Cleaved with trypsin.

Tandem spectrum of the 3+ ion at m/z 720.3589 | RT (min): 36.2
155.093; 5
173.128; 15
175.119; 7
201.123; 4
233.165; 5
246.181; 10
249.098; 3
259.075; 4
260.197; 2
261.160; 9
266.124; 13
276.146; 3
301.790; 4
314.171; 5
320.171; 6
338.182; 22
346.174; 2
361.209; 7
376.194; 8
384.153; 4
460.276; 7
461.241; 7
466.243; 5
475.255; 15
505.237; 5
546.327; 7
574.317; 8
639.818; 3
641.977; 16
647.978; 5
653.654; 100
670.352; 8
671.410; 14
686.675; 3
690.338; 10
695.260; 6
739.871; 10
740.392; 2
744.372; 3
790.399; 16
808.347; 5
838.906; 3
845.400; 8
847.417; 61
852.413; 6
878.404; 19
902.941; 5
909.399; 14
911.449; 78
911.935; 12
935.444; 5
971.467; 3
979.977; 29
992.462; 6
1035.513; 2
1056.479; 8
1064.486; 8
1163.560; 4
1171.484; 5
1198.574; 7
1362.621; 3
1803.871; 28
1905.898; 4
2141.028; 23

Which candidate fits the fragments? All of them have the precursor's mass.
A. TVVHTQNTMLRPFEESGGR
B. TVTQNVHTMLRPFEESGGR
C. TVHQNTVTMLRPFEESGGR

The peptide is TVHQNTVTMLRPFEESGGR (C). In terms of matched b and y ions, the counts are 8 for A, 8 for B and 14 for C.

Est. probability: 99%
Peak assignments: 173.128: a2; 175.119: y1; 201.123: b2; 266.124: internal HQ; 320.171: b3-H2O; 338.182: b3; 376.194: y4; 466.243: b4; 505.237: y5; 639.818: y11++; 653.654: y17+++; 686.675: y18+++; 690.338: y12++; 739.871: y13++; 790.399: y14++; 838.906: y15-NH3++; 847.417: y15++; 878.404: y8; 902.941: y16-NH3++; 911.449: y16++; 971.467: y17-NH3++; 979.977: y17++; 1803.871: y16-H2O